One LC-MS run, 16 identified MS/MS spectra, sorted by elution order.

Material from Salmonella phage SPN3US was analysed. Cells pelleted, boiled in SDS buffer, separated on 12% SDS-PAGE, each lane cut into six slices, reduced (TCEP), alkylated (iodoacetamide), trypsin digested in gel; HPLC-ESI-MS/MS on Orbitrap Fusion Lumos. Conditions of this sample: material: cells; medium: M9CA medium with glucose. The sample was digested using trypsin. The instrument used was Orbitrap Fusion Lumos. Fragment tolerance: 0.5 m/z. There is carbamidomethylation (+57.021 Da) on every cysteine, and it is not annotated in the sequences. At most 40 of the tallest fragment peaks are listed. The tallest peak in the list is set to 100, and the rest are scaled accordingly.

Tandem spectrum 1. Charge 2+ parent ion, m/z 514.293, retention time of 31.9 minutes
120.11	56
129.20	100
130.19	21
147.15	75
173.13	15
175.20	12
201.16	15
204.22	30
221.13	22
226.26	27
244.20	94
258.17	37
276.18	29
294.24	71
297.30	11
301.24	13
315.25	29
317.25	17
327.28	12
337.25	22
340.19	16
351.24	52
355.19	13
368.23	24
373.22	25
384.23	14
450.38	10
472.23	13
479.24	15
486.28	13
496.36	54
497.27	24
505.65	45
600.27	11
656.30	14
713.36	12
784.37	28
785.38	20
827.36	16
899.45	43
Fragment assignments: y1-H2O (129.20), y1 (147.15), b2-NH3 or y2-H2O (226.26), y2 (244.20), y3 (315.25), b3-NH3 (355.19), y8(2+) (450.38), prec-H2O(2+) (505.65), b5 (600.27), y6 (656.30), b6 (713.36), b7 (784.37), y8 (899.45)
Top candidate: KNEEVIAPK
ID confidence: 0.99
Calculated mass: 1026.5710 Da
Share of listed intensity explained: 43%
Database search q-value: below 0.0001
Neutral mass: 1026.571 Da
Order taken from the database: N2-E3, E4-V5

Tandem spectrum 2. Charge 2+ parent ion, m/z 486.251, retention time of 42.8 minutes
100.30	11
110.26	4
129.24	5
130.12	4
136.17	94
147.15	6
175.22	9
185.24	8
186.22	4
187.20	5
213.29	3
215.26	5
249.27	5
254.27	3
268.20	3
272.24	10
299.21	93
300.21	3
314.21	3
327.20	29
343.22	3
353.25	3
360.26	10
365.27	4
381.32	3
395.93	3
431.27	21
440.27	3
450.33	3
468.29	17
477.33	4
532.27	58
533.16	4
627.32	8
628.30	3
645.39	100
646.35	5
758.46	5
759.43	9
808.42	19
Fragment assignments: y1 (175.22), y2-NH3 (272.24), a2 (299.21), b2 (327.20), y3-NH3 (343.22), y3 (360.26), y4 (431.27), b3 (440.27), prec-H2O(2+) (477.33), y5 (532.27), y5 iso1 (533.16), y6-H2O (627.32), y6 (645.39), y6 iso1 (646.35), y7 (808.42)
Top candidate: YYLTAANR
ID confidence: 0.99
Calculated mass: 970.4872 Da
Share of listed intensity explained: 63%
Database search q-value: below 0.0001
Neutral mass: 970.487 Da
Order taken from the database: A6-N7

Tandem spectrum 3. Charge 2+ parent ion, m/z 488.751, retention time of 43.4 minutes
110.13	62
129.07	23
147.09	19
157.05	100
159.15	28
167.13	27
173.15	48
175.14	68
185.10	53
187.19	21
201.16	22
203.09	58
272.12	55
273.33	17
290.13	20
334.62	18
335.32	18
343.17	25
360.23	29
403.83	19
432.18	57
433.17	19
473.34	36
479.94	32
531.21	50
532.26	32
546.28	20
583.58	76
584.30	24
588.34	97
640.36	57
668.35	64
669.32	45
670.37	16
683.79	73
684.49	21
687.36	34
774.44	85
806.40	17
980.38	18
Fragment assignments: y1-H2O (129.07), y1 (147.09), a2 (175.14), b2-H2O (185.10), b2 (203.09), b3-H2O (272.12), b3 (290.13), y7-H2O(2+) (335.32), y4-NH3 (343.17), y4 (360.23), y5 (473.34), prec-H2O(2+) (479.94), y6 (588.34), y7 (687.36), y8 (774.44)
Top candidate: SDSVDLGGVK
ID confidence: 0.99
Calculated mass: 975.4873 Da
Share of listed intensity explained: 41%
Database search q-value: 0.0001
Neutral mass: 975.487 Da
Order taken from the database: S1-D2, G7-V9

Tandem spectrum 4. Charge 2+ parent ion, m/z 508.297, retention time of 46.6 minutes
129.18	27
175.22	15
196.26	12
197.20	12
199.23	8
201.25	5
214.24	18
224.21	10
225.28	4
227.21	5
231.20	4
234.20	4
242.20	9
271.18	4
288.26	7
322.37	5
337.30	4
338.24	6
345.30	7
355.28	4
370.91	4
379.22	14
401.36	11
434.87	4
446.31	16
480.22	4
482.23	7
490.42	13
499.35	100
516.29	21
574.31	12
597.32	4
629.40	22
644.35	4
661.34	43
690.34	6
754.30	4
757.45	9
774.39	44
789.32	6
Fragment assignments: y1 (175.22), a2 (214.24), b2-H2O (224.21), b2 (242.20), y2-NH3 (271.18), y2 (288.26), b3-H2O (337.30), b3-NH3 (338.24), y3 (345.30), b3 (355.28), y4 (446.31), prec-H2O(2+) (499.35), y5 (574.31), y6-NH3 (644.35), y6 (661.34), y7-NH3 (757.45), y7 (774.39)
Top candidate: QLLSQTGLR
ID confidence: 0.99
Calculated mass: 1014.5822 Da
Share of listed intensity explained: 60%
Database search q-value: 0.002
Neutral mass: 1014.579 Da
Order taken from the database: Q1-L2

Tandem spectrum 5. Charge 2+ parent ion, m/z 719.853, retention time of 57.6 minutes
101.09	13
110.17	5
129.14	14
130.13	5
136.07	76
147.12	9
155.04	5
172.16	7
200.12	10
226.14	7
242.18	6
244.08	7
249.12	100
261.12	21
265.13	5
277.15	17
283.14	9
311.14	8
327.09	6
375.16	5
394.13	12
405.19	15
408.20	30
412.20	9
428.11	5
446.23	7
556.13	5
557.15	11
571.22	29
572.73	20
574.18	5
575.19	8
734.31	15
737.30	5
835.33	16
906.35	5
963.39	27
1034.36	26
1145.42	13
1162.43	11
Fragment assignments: y1-H2O (129.14), y1 (147.12), y2-NH3 (244.08), a2 (249.12), y2 (261.12), b2 (277.15), b3 (405.19), y3 (408.20), y4 (571.22), y10-H2O(2+) (572.73), y5 (734.31), y6 (835.33), y7 (906.35), y8 (963.39), y9 (1034.36), y10-NH3 (1145.42), y10 (1162.43)
Top candidate: YIQAGATYYFNK
ID confidence: 0.99
Calculated mass: 1437.6929 Da
Share of listed intensity explained: 62%
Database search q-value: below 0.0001
Neutral mass: 1437.691 Da
Order taken from the database: Y1-I2

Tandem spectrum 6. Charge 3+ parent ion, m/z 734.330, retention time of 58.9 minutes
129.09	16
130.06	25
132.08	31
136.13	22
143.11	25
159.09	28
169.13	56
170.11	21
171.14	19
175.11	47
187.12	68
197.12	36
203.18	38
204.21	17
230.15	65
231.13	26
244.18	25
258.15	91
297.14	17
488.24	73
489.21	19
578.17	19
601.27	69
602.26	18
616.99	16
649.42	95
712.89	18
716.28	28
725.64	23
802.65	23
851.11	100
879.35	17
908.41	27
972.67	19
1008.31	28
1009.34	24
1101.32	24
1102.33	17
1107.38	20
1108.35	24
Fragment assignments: imm(Y) (136.13), imm(W) (159.09), y1 (175.11), a2 (230.15), b2 (258.15), y4 (488.24), y4 iso1 (489.21), y5 (601.27), y5 iso1 (602.26), y6 (716.28), y13(2+) (802.65), y14(2+) (851.11), y7 (879.35), y16(2+) (972.67), y8 (1008.31), y9 (1107.38)
Top candidate: AWENPAQCHVEYDIPTDR
ID confidence: 0.99
Calculated mass: 2199.9644 Da
Share of listed intensity explained: 49%
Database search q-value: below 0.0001
Neutral mass: 2199.968 Da
Order taken from the database: A1-W2, E3-N4, A6-H9, P15-D17

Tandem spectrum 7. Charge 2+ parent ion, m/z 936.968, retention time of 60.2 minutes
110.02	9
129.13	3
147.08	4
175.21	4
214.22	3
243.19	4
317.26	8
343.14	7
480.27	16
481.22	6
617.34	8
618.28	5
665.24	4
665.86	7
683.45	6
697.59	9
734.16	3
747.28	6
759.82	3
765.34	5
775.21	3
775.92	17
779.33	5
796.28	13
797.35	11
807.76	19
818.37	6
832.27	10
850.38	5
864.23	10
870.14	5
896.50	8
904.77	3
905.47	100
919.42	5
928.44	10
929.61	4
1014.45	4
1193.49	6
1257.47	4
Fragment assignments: imm(H) (110.02), y1-H2O (129.13), y1 (147.08), b2 (214.22), y2-NH3 (243.19), y3 (317.26), b3 (343.14), y4 (480.27), y4 iso1 (481.22), y5 (617.34), b12(2+) (697.59), b7-NH3 (779.33), b7 (796.28), b8-NH3 (850.38), b15(2+) (864.23), b9 (1014.45)
Top candidate: GREPQLDAM(+15.99)LEHYGIK
ID confidence: 0.99
Calculated mass: 1871.9200 Da
Share of listed intensity explained: 31%
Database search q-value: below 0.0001
Neutral mass: 1871.921 Da
Order taken from the database: G1-R2, P4-D7, A8-M9, L10-E11, G14-I15

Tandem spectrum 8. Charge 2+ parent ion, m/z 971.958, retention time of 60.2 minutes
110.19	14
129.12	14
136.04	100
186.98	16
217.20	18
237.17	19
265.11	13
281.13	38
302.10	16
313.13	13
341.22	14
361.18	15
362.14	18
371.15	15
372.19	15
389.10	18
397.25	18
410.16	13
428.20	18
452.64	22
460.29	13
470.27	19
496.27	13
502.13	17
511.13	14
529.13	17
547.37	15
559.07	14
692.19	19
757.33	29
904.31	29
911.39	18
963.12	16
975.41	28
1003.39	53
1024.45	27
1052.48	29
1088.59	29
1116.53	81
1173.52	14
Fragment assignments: a1 (129.12), imm(Y) (136.04), y2 (281.13), a3 (313.13), b3 (341.22), b4 (470.27), b7 (757.33), b8 (904.31), prec-H2O(2+) (963.12), a9 (975.41), b9 (1003.39), b10 (1116.53), b11 (1173.52)
Top candidate: RLAETGEM(+15.99)VIGSGEDTYV
ID confidence: 0.90
Calculated mass: 1941.8990 Da
Share of listed intensity explained: 49%
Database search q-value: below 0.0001
Neutral mass: 1941.901 Da
Order taken from the database: R1-A3, T5-E7, S12-T16, Y17-V18

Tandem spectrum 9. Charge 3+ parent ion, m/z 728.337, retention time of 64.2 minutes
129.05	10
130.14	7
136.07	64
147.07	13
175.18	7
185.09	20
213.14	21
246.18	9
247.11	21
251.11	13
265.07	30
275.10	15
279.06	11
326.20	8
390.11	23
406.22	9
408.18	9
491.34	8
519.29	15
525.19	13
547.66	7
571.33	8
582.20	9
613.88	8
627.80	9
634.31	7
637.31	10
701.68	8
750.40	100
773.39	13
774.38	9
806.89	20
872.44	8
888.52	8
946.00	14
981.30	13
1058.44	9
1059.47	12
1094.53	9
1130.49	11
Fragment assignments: y1-H2O (129.05), imm(Y) (136.07), y1 (147.07), y2 (246.18), a2 (265.07), b2-H2O (275.10), b3-H2O (390.11), y3 (406.22), b3 (408.18), b8(2+) (491.34), y4 (519.29), b4 (571.33), y5 (634.31), y11(2+) (637.31), y12(2+) (701.68), y13(2+) (750.40), y14(2+) (806.89), y15(2+) (888.52), y16(2+) (946.00), b8 (981.30)
Top candidate: EYDYLPEAAREPDDLCVK
ID confidence: 0.99
Calculated mass: 2181.9889 Da
Share of listed intensity explained: 63%
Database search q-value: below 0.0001
Neutral mass: 2181.989 Da
Order taken from the database: E1-Y2, A9-D13

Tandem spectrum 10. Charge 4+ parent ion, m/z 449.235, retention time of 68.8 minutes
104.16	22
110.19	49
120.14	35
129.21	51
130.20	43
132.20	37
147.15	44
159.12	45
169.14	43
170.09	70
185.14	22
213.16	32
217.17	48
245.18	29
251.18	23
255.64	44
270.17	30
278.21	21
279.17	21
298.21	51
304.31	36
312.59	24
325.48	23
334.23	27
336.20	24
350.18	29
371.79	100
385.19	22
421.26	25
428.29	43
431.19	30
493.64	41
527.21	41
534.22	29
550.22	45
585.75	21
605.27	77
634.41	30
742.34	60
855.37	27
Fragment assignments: imm(M) (104.16), imm(H) (110.19), y1 (147.15), imm(W) (159.12), y2 (278.21), b5(2+) (312.59), y7(2+) (371.79), b11(3+) (421.26), y8(2+) (428.29), y9(2+) (493.64), b4 (527.21), y5 (534.22), y10(2+) (550.22), y11(2+) (585.75), y6 (605.27), y12(2+) (634.41), y7 (742.34), y8 (855.37)
Top candidate: WKPDPALMLHAANAMK
ID confidence: 0.99
Calculated mass: 1792.9117 Da
Share of listed intensity explained: 49%
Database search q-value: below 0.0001
Neutral mass: 1792.911 Da
Order taken from the database: W1-D4, A12-A14

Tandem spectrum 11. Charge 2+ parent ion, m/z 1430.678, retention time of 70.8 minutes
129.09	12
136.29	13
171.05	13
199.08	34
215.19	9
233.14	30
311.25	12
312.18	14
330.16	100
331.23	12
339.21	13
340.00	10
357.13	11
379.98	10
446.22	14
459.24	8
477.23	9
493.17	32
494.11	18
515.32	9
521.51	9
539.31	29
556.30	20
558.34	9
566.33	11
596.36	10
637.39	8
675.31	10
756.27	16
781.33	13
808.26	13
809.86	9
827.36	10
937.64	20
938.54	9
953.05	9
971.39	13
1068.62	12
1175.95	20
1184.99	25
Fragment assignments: y2-H2O (215.19), y2 (233.14), b3-H2O (311.25), b3-NH3 or y3-H2O (312.18), y3 (330.16), y4 (493.17), b5-NH3 (539.31), b5 (556.30), b7 (781.33), b8 (937.64), b8 iso1 (938.54)
Top candidate: KAELNPQRPESFYGGGAEGYTDYPTL
ID confidence: 0.90
Calculated mass: 2859.3352 Da
Share of listed intensity explained: 44%
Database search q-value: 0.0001
Neutral mass: 2859.341 Da
Order taken from the database: K1-N5, P6-Q7, P9-D22, T25-L26

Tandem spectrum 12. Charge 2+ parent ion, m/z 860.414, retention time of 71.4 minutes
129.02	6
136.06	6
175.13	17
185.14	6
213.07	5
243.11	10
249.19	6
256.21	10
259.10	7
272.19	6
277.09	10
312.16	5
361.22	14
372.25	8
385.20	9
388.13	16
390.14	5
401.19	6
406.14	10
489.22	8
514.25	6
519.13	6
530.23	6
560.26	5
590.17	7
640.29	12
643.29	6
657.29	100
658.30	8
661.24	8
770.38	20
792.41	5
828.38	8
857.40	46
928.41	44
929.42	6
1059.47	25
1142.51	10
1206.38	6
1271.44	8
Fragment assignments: y1 (175.13), b3 (256.21), y2 (361.22), b4 (385.20), y3 (489.22), b5 (514.25), y9(2+) (530.23), y4 (560.26), y5-NH3 (640.29), b6-H2O (643.29), y5 (657.29), y5 iso1 (658.30), b6 (661.24), y6 (770.38), b7 (792.41), y7 (857.40), y8 (928.41), y8 iso1 (929.42), y9 (1059.47), b11-H2O (1142.51)
Top candidate: AAIEEM(+15.99)MASLPAQWR
ID confidence: 0.99
Calculated mass: 1718.8120 Da
Share of listed intensity explained: 71%
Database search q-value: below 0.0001
Neutral mass: 1718.813 Da
Order taken from the database: A1-I3

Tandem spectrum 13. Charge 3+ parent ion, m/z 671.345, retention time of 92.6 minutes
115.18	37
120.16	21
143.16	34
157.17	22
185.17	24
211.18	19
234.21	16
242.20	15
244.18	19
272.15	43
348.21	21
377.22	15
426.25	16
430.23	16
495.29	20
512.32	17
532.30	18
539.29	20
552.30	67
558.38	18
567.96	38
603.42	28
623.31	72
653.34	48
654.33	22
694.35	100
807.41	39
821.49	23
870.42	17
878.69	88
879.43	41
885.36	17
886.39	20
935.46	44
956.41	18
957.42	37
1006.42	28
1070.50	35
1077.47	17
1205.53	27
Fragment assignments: a2 (115.18), imm(F) (120.16), b2 (143.16), y2 (234.21), y3 (348.21), y4 (495.29), y11(2+) or b6-H2O (539.29), y5 (552.30), b11(2+) (567.96), b12(2+) or y12(2+) (603.42), y6 (623.31), y7 (694.35), y8 or b8 (807.41), y16(2+) (821.49), y17-NH3(2+) or y17-H2O(2+) (870.42), y17(2+) (879.43), b9 or y18(2+) (935.46), b10 or y10 (1006.42), y11 (1077.47), y12 or b12 (1205.53)
Top candidate: AAIDDAIHQAQALAAGFNSK
ID confidence: 0.99
Calculated mass: 2011.0123 Da
Share of listed intensity explained: 57%
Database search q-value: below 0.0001
Neutral mass: 2011.013 Da
Order taken from the database: D5-Q9, A10-Q11, A12-L13, S19-K20

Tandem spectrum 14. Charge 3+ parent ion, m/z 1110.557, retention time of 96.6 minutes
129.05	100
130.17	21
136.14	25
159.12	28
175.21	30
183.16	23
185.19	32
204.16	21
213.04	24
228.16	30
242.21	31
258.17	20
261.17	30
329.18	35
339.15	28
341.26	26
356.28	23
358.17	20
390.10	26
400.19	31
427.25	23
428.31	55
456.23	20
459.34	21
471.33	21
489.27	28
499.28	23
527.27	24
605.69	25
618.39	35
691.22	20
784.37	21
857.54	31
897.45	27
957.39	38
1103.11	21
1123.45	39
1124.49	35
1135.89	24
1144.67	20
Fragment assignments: y1-H2O (129.05), imm(Y) (136.14), b2 (159.12), y2 (204.16), b4 (329.18), b8(2+) (356.28), y4 (390.10), b5 (428.31), y5-H2O (471.33), y5 (489.27), a6 (499.28), b6 (527.27), y6 (618.39), y27(3+) (897.45), y9 (957.39), y22(2+) (1135.89)
Top candidate: ASLGVVIAAGGYPGSYSTGDEIHGLPLEEVADGK
ID confidence: 0.90
Calculated mass: 3328.6463 Da
Share of listed intensity explained: 46%
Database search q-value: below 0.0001
Neutral mass: 3328.649 Da
Order taken from the database: A1-S2, L3-G4, A9-Y12, P13-L25, P26-E28, A31-D32, G33-K34

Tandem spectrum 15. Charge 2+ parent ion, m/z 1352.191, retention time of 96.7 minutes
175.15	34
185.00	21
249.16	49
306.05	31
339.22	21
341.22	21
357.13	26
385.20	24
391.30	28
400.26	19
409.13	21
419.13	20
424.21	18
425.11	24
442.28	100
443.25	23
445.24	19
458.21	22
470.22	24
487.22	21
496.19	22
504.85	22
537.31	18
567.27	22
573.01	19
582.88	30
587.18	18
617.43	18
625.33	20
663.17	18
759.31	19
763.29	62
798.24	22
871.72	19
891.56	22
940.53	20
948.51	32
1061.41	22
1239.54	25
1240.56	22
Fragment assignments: y1 (175.15), b2 (249.16), b3 (306.05), a4 (391.30), b4 (419.13), y4 (496.19), b6 (587.18), y7 (763.29), y9 (891.56), y10 (948.51), y11 (1061.41)
Top candidate: M(+15.99)TGLPAIADDSGLAVDVLGGAPGIYSAR
ID confidence: 0.90
Calculated mass: 2702.3585 Da
Share of listed intensity explained: 33%
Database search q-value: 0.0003
Neutral mass: 2702.367 Da
Order taken from the database: M1-T2, P5-A6, I7-V17, G20-A21, P22-I24, Y25-A27

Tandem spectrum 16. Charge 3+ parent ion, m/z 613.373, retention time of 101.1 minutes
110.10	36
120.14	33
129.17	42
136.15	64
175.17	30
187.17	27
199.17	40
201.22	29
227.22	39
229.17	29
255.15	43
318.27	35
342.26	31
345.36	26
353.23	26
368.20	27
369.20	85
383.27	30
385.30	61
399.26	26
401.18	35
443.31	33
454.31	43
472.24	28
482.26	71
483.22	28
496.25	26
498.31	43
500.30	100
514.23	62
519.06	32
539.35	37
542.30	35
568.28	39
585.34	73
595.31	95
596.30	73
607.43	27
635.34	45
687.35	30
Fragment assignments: imm(H) (110.10), y1 (175.17), y3-NH3 (368.20), y3 (385.30), y4 (498.31), y13(3+) (519.06), prec-H2O(3+) (607.43), y5 (635.34)
Top candidate: IGLHTVQDLLLHLPLR
ID confidence: 0.90
Calculated mass: 1837.0938 Da
Share of listed intensity explained: 18%
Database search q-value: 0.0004
Neutral mass: 1837.097 Da
Order taken from the database: I1-L3, H4-L11, P14-L15